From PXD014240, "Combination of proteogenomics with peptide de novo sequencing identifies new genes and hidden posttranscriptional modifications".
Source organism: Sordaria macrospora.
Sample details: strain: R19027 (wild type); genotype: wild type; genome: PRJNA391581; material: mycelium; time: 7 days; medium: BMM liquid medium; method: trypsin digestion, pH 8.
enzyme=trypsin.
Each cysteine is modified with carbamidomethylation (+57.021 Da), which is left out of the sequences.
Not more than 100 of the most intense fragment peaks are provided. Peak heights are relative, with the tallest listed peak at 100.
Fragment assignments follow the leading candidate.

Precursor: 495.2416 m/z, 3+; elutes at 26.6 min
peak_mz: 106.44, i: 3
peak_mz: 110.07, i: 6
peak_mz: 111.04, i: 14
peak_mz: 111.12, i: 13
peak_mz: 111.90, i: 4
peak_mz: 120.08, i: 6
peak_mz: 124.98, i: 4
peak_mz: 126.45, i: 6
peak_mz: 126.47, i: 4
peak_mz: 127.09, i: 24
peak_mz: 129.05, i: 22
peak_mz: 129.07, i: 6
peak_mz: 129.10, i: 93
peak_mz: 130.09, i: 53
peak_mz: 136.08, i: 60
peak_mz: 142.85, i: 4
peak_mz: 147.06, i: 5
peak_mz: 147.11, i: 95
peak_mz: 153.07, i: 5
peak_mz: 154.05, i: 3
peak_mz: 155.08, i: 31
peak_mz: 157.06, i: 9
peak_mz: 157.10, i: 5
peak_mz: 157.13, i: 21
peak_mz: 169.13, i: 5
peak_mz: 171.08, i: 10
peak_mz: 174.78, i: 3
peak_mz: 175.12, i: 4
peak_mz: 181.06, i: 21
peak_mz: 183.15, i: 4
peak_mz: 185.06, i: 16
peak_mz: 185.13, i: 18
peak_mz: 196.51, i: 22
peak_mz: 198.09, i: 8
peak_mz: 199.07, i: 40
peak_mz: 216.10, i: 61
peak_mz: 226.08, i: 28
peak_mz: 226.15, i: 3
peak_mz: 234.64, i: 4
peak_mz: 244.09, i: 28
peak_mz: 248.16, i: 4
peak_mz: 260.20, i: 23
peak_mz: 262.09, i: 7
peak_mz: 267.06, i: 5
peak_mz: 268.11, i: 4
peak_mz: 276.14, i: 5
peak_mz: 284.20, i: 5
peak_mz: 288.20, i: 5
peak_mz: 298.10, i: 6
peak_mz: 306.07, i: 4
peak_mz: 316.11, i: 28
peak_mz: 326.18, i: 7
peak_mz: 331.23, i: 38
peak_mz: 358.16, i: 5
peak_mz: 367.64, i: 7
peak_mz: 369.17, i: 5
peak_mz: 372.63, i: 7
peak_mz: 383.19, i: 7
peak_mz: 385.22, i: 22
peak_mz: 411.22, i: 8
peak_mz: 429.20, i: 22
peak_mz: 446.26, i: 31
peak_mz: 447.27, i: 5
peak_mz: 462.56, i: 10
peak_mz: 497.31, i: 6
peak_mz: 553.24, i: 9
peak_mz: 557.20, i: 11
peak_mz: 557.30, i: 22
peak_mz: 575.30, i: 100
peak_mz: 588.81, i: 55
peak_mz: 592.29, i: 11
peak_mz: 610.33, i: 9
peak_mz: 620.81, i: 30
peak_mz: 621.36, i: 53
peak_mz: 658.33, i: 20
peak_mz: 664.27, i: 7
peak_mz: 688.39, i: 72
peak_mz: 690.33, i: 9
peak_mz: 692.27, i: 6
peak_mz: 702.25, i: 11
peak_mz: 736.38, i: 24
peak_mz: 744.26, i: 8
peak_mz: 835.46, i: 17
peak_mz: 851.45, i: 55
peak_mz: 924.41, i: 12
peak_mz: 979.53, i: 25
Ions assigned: y1 (147.11); y2 (260.20); y3 (331.23); y4 (446.26); y5 (575.30); y6 (688.39); y7 (851.45); y11^2 (620.81); b2 (244.09); y1-H2O (129.10); y1-NH3 (130.09); y5-H2O (557.30); y11-CH4SO^2 (588.81); b2-H2O (226.08); a2 (216.10); int. AI-CO (157.13); int. AI (185.13); int. GGM[Oxidation] (262.09); int. M[Oxidation]K (276.14); int. EDA-H2O (298.10); int. EDA (316.11); int. IED (358.16); int. IEDA (429.20); imm Y (136.08)
Best hit: NEGGM[Oxidation]KYIEDAIK (prob. 0.99)
Formula: C63H102N16O23S
Cleavages seen: 8 of 12
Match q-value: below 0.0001
Source protein: Glutamine synthetase (SMACR_06609, A0A8S8ZPY6)
Location: 264-276
Precursor neutral mass: 1482.703 Da
Stretches of unproven order: N1-E2, G3-K6